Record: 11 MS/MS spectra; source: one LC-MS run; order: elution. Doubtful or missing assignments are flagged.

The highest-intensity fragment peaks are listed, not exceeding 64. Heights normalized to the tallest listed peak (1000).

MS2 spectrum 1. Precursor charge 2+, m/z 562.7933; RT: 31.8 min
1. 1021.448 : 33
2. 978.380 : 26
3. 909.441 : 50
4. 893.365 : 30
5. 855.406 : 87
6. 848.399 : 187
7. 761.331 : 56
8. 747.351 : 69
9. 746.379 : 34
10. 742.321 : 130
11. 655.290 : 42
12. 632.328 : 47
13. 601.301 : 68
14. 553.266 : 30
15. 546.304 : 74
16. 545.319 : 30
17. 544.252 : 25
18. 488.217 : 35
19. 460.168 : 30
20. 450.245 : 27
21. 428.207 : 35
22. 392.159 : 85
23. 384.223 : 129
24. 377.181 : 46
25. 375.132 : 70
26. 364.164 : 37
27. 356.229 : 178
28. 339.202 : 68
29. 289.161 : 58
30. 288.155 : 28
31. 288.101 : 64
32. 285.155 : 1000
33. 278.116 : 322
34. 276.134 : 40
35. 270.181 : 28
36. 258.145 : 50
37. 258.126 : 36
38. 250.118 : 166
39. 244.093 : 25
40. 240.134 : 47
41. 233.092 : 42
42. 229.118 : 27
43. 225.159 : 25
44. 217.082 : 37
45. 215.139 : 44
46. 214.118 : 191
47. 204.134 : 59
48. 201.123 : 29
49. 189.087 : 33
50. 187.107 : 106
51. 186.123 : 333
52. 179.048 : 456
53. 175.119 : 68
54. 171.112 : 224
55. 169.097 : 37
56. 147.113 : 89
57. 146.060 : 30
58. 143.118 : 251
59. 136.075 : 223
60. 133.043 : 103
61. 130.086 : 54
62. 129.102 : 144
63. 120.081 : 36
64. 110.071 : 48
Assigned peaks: 175.12: y1, 289.16: y2, 655.29: y5, 742.32: y6, 855.41: y7, 428.21: y7^2, 270.18: b3, 129.10: a2, 110.07: immonium H
Interpretation: VGILSGH[Carbamidomethyl]DNR
Assignment confidence: 35%
Observed mass: 1123.572 Da

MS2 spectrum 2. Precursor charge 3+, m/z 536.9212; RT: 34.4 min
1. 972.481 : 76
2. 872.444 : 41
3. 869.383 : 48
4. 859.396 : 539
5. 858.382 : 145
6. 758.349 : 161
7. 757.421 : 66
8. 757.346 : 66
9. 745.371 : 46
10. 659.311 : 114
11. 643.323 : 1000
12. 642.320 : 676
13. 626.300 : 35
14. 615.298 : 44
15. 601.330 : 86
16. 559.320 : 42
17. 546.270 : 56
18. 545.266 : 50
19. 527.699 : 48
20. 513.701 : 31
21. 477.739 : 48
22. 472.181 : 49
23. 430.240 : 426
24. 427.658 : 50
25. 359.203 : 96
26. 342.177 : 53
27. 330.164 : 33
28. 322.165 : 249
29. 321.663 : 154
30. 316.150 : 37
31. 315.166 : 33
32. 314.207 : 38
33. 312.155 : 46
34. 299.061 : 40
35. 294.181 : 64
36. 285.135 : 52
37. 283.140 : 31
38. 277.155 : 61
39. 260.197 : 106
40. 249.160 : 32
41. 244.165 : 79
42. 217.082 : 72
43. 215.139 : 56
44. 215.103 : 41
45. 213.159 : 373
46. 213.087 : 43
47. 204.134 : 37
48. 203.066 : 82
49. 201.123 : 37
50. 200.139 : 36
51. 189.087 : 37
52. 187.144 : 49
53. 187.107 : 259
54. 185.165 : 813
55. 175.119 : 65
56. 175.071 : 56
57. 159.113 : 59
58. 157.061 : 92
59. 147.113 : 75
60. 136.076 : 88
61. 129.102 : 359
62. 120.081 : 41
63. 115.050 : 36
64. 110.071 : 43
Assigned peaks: 147.11: y1, 204.13: y2, 559.32: y5, 757.42: y7, 872.44: y8, 203.07: b2, 129.10: y1-H2O, 187.11: y2-NH3, 315.17: y3-NH3, 175.07: a2, 136.08: immonium Y
Interpretation: SDENYKDPTNLQGK
Assignment confidence: 85%
Monoisotopic mass: 1607.7427 Da
Cleavages seen: 6 of 13
Observed mass: 1607.742 Da

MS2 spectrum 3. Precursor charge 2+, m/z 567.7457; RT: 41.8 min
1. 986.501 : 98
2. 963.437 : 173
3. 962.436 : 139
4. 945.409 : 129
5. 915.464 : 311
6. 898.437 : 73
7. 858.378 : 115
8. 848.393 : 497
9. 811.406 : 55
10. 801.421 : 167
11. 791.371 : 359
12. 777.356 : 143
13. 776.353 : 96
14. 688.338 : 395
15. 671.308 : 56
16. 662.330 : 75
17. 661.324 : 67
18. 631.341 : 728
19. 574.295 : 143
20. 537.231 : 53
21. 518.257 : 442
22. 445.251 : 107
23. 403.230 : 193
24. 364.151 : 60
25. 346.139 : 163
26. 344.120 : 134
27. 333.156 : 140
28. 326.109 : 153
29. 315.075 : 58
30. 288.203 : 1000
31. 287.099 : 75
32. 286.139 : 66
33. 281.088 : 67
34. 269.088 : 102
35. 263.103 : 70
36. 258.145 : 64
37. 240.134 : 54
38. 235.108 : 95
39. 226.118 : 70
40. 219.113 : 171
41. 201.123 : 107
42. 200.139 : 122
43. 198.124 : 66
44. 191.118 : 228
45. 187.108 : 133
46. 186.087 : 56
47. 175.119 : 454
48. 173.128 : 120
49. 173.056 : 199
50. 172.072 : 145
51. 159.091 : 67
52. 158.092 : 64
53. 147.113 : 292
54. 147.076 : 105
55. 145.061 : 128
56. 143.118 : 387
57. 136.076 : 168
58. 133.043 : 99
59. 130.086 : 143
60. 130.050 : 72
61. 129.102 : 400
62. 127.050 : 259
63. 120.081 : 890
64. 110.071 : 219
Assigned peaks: 175.12: y1, 288.20: y2, 403.23: y3, 518.26: y4, 631.34: y5, 791.37: y6, 848.39: y7, 962.44: y8, 173.06: b2, 287.10: b3, 344.12: b4, 158.09: y1-NH3, 945.41: y8-NH3, 269.09: b3-H2O, 326.11: b4-H2O, 145.06: a2, 133.04: immonium C(cam)
Interpretation: GDNGC[Carbamidomethyl]LDDIR
Assignment confidence: 85%
Could also be: GDNGC[Carbamidomethyl]LDDLR - 10%
Monoisotopic mass: 1133.4771 Da
Cleavages seen: 8 of 9
Observed mass: 1133.477 Da

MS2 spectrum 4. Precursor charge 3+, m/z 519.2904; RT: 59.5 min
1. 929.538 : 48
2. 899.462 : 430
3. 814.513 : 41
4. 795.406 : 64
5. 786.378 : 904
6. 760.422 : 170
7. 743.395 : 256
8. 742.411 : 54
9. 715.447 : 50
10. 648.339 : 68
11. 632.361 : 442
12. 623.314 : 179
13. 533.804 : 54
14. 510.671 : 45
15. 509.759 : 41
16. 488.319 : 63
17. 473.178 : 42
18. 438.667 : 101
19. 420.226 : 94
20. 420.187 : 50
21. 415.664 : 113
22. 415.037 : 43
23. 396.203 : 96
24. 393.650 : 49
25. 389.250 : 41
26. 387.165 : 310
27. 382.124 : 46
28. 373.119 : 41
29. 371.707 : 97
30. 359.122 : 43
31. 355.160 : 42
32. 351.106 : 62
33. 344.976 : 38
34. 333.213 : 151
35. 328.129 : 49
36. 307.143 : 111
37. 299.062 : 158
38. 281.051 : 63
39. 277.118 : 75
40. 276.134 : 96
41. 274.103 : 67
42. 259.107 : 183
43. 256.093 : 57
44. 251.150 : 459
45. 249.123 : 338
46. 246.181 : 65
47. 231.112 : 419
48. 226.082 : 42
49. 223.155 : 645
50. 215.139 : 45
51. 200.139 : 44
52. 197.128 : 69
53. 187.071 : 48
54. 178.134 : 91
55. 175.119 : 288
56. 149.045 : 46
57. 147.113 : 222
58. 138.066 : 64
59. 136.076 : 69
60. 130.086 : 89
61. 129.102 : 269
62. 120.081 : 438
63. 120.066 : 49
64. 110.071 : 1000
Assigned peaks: 175.12: y1, 389.25: y3, 488.32: y4, 715.45: y6, 814.51: y7, 929.54: y8, 533.80: y9^2, 110.07: immonium H, 136.08: immonium Y
Interpretation: KTPYHDVNIVTIR
Assignment confidence: 85%
Monoisotopic mass: 1554.8518 Da
Cleavages seen: 7 of 12
Observed mass: 1554.849 Da

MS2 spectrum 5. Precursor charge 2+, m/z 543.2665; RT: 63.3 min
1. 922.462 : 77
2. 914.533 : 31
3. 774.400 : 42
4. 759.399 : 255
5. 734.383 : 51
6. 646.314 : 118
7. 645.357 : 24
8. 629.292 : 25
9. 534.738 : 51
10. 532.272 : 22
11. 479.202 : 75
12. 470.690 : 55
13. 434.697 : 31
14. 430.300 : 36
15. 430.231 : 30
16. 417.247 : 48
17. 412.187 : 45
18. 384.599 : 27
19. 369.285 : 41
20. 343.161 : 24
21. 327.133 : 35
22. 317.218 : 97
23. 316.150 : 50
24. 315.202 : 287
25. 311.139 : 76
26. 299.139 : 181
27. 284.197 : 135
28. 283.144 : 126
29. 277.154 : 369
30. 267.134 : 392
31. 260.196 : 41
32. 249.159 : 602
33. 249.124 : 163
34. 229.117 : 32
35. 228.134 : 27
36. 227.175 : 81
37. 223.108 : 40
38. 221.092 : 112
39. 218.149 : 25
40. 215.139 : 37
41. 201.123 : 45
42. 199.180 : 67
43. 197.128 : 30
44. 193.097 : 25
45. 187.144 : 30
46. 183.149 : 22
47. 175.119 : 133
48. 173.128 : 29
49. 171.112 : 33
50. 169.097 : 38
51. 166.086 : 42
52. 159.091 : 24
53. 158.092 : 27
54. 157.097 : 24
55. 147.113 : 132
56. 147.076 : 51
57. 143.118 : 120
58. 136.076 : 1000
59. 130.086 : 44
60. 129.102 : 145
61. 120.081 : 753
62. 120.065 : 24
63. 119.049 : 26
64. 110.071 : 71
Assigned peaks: 175.12: y1, 417.25: y3, 532.27: y4, 646.31: y5, 759.40: y6, 922.46: y7, 327.13: b2, 158.09: y1-NH3, 629.29: y5-NH3, 299.14: a2, 343.16: int(LND), 136.08: immonium Y
Interpretation: YYLNDLER
Assignment confidence: 95%
Monoisotopic mass: 1084.5189 Da
Cleavages seen: 6 of 7
Observed mass: 1084.518 Da

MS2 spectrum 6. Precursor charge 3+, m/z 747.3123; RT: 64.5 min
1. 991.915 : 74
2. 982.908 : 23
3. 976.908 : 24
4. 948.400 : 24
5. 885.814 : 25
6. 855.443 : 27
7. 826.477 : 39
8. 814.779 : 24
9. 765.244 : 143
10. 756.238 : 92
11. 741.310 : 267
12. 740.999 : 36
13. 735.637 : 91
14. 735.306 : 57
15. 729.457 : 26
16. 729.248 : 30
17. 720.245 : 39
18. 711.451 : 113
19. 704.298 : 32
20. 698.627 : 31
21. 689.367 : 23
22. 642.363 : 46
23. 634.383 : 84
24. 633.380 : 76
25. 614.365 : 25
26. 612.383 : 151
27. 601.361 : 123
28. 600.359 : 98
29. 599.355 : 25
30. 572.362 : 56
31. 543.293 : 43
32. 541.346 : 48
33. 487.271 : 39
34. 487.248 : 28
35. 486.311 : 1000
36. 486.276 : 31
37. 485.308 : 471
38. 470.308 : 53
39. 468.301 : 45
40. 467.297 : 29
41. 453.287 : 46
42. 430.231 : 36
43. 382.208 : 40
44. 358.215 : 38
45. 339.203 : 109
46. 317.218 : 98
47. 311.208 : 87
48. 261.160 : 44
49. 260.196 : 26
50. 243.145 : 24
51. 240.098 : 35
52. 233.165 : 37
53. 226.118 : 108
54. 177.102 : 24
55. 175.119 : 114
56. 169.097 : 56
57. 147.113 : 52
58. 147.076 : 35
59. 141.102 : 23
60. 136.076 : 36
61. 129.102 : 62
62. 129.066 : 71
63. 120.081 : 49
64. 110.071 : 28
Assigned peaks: 175.12: y1, 470.31: y4, 541.35: y5, 612.38: y6, 711.45: y7, 826.48: y8, 948.40: y17^2, 991.92: y18^2, 704.30: y19^3, 982.91: y18-H2O^2, 240.10: b2-H2O, 741.31: p-H2O^3, 339.20: int(VAAP), 136.08: immonium Y
Interpretation: EQSGYYEC[Carbamidomethyl]SASNDVAAPVVR plus a calcium ion in place of two protons (+37.947 Da), site not determined
Assignment confidence: 40%
Observed mass: 2238.915 Da

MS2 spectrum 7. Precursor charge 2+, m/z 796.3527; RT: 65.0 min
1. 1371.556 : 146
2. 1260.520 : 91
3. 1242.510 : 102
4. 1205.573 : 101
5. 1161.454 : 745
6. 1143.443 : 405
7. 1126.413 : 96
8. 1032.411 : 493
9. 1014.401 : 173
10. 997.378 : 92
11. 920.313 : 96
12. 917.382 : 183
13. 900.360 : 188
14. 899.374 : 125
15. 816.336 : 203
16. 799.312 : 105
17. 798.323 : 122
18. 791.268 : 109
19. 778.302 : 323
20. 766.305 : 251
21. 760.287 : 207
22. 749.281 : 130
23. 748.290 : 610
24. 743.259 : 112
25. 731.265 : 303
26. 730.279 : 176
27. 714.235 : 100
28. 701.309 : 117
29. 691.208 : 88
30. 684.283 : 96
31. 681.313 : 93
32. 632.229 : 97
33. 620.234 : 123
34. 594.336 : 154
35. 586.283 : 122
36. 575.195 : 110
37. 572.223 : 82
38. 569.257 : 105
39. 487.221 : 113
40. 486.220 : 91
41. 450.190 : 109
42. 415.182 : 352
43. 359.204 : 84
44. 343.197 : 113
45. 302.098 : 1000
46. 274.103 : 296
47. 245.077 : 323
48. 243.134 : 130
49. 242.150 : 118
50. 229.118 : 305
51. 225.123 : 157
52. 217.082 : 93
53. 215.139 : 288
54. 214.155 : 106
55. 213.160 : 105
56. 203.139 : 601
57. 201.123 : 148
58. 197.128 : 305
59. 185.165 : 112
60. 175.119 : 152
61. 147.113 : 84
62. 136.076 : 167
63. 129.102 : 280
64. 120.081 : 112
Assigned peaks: 203.14: y2, 242.15: b2, 343.20: b3, 586.28: b5, 701.31: b6, 816.34: b7, 917.38: b8, 1032.41: b9, 1161.45: b10, 1260.52: b11, 225.12: b2-NH3, 569.26: b5-NH3, 684.28: b6-NH3, 798.32: b7-H2O, 799.31: b7-NH3, 899.37: b8-H2O, 900.36: b8-NH3, 1014.40: b9-H2O, 1143.44: b10-H2O, 1242.51: b11-H2O, 1371.56: b12-H2O, 214.16: a2
Interpretation: QLTQDDDTDEVEIA
Assignment confidence: 99%
Monoisotopic mass: 1590.6897 Da
Cleavages seen: 10 of 13
Observed mass: 1590.691 Da

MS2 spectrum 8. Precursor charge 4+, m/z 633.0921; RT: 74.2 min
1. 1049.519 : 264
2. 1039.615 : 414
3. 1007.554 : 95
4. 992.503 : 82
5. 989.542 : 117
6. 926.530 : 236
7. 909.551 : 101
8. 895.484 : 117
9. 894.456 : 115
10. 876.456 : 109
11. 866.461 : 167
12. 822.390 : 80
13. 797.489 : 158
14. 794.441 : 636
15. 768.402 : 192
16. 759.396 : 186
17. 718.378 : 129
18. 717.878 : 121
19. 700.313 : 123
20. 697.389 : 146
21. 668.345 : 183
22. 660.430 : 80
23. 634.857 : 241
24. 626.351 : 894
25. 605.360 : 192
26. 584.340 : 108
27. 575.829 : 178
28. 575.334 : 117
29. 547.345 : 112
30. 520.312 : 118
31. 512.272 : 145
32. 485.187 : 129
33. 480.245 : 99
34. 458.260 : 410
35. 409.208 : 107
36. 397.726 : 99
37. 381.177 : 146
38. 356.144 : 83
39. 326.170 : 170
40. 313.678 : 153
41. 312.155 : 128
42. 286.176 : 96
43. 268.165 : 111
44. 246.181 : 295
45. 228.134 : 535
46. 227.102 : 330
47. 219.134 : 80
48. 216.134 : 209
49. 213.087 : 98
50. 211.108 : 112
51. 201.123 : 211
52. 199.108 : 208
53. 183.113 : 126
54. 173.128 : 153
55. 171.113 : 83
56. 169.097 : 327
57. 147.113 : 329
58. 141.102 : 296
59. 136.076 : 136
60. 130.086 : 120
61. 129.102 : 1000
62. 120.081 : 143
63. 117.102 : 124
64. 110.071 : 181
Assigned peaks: 147.11: y1, 246.18: y2, 458.26: y4, 626.35: y6, 313.68: y6^2, 697.39: y7, 794.44: y8, 397.73: y8^2, 895.48: y9, 216.13: b2, 700.31: b6, 668.35: b12^2, 717.88: b13^2, 768.40: b14^2, 129.10: y1-H2O, 130.09: y1-NH3, 512.27: y5-NH3, 199.11: b2-NH3, 759.40: b14-H2O^2, 312.16: int(PDV), 326.17: int(PEV), 356.14: int(PEE), 381.18: int(PAPD), 480.25: int(PAPDV), 485.19: int(PEEE), 718.38: b13^2 isotope
Interpretation: SKPEEEPAKLPEVTVTPAPAPDVK
Assignment confidence: 99%
Monoisotopic mass: 2528.3374 Da
Cleavages seen: 12 of 23
Observed mass: 2528.339 Da

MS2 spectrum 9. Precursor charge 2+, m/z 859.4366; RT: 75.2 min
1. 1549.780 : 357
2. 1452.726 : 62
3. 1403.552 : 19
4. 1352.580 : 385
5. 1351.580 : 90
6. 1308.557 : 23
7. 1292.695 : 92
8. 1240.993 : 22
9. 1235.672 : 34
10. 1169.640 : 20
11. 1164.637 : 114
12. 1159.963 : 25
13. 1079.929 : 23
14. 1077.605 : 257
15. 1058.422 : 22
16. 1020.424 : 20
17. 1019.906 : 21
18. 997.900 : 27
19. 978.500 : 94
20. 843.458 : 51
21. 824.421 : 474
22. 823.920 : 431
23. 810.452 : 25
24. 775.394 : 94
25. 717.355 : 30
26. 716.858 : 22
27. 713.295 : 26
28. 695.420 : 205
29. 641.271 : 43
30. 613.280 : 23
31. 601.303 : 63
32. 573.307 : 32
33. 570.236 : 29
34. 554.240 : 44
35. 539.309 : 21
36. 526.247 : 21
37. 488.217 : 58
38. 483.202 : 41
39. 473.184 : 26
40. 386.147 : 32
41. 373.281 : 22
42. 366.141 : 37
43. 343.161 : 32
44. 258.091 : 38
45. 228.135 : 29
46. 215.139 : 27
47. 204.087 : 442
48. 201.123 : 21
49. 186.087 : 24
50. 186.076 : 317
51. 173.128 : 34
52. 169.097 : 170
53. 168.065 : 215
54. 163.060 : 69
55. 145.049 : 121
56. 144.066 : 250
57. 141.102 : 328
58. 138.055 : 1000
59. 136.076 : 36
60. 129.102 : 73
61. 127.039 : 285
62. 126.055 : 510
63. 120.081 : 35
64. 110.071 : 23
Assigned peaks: 215.14: y2, 695.42: y7, 810.45: y8, 1077.61: y11, 539.31: y11^2, 1164.64: y12, 1235.67: y13, 1292.70: y14, 1452.73: y15, 1549.78: y16, 775.39: y16^2, 823.92: y17^2, 169.10: b2, 483.20: b5, 554.24: b6, 641.27: b7, 141.10: a2, 526.25: a6, 613.28: a7, 343.16: int(GLDG), 386.15: int(PC[Carbamidomethyl]GA), 473.18: int(PC[Carbamidomethyl]GAS), 570.24: int(PPC[Carbamidomethyl]GAS), 824.42: y17^2 isotope
Interpretation: APPC[Carbamidomethyl]GASPGLDGGPLRPV
Assignment confidence: 99%
Monoisotopic mass: 1716.8617 Da
Cleavages seen: 10 of 17
Observed mass: 1716.859 Da

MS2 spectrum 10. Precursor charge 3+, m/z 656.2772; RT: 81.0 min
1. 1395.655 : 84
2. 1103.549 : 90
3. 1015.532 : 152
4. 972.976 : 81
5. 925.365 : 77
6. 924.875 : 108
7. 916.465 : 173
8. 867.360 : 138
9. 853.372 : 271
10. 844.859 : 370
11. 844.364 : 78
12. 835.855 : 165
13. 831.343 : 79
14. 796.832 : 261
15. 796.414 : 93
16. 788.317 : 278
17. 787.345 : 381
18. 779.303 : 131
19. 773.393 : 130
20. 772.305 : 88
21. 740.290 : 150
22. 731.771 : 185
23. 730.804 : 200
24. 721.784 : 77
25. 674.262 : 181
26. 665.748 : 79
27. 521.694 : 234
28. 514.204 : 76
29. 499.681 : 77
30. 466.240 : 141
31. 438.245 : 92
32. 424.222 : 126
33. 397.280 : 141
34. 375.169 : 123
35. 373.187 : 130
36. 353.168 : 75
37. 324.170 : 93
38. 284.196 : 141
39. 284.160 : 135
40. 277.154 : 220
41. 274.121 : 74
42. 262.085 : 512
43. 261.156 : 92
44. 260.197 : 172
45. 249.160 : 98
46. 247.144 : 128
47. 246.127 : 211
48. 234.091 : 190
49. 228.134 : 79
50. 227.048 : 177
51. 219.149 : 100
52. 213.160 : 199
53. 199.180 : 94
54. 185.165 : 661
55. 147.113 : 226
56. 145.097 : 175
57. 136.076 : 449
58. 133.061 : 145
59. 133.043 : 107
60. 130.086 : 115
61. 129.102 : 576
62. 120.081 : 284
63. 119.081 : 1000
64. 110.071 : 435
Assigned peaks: 133.06: y1, 261.16: y2, 424.22: y3, 740.29: y12^2, 796.83: y13^2, 853.37: y14^2, 262.09: b2, 375.17: b3, 674.26: y11-H2O^2, 731.77: y12-NH3^2, 788.32: y13-NH3^2, 844.36: y14-H2O^2, 844.86: y14-NH3^2, 924.88: y15-NH3^2, 234.09: a2, 373.19: int(PFQ), 120.08: immonium F, 133.04: immonium C(cam), 136.08: immonium Y
Interpretation: TC[Carbamidomethyl]LLNETGDEPFQYKN plus a calcium ion in place of two protons (+37.947 Da), site not determined
Assignment confidence: 40%
Observed mass: 1965.810 Da

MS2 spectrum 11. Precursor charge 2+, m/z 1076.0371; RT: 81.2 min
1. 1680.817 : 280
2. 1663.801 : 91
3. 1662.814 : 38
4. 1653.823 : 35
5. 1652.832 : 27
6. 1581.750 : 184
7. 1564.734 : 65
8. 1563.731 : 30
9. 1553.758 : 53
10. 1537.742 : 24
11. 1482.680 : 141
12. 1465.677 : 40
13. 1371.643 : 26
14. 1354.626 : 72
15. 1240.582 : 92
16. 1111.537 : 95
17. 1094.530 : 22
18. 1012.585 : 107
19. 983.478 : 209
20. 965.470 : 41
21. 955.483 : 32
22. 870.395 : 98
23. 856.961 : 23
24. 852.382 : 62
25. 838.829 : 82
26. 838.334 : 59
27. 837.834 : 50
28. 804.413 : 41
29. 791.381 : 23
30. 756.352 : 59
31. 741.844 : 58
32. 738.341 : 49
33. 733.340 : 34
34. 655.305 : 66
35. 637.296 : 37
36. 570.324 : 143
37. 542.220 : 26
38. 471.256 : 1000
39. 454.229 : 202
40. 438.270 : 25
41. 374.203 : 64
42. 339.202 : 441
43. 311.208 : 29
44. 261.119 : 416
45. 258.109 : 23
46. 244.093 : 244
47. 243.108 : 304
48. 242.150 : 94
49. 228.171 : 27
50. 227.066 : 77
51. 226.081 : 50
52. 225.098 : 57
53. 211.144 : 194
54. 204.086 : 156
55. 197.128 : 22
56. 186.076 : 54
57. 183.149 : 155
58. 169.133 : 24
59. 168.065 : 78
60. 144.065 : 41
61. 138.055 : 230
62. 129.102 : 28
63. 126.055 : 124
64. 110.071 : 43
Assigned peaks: 261.12: y2, 374.20: y3, 471.26: y4, 570.32: y5, 225.10: b2, 542.22: b5, 655.31: b6, 756.35: b7, 870.40: b8, 983.48: b9, 1111.54: b10, 1240.58: b11, 1354.63: b12, 1482.68: b13, 741.84: b13^2, 1581.75: b14, 791.38: b14^2, 1680.82: b15, 243.11: y2-H2O, 244.09: y2-NH3, 454.23: y4-NH3, 637.30: b6-H2O, 738.34: b7-H2O, 852.38: b8-H2O, 965.47: b9-H2O, 1563.73: b14-H2O, 1564.73: b14-NH3, 1662.81: b15-H2O, 1663.80: b15-NH3, 955.48: a9, 1553.76: a14, 1652.83: a15, 169.13: int(VP-CO), 183.15: int(PL-CO), 197.13: int(VP), 211.14: int(PL), 242.15: int(IQ), 258.11: int(QE), 339.20: int(PLQ), 438.27: int(VPLQ), 110.07: immonium H, 1653.82: a15 isotope
Interpretation: SHTDTLTNIQENQVVPLQN
Assignment confidence: 99%
Monoisotopic mass: 2150.0604 Da
Cleavages seen: 14 of 18
Observed mass: 2150.060 Da

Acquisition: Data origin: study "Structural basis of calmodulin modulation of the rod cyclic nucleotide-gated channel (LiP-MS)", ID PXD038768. Species sampled: Bos taurus. Rod outer segments in LiP buffer, calmodulin titration, 5 min proteinase K or water, boiled, deoxycholate, TCEP/iodoacetamide, trypsin/Lys-C, C18 cleanup; Easy-nLC 1200 C18 120 min gradient, Orbitrap Exploris 480, 41-window DIA; pooled DDA for library. Sample details: material: rod outer segment membranes. Digested with trypsin. Fragmentation was carried out by HCD, with Orbitrap Exploris 480 as the instrument.